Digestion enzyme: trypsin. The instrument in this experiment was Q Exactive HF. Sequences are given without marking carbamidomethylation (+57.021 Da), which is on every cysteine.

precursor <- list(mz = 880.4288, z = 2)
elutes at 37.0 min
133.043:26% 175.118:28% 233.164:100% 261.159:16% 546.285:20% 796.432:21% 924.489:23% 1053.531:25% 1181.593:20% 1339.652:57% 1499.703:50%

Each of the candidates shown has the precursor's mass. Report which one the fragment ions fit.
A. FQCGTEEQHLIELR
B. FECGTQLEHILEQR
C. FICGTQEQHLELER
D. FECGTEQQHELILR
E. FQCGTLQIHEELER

C, which is FICGTQEQHLELER.

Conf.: 0.99
Fragment matches: imm C(cam) (133.043), y1 (175.118), a2 (233.164), b2 (261.159), y4 (546.285), y6 (796.432), y7 (924.489), y8 (1053.531), y9 (1181.593), y11 (1339.652), y12 (1499.703)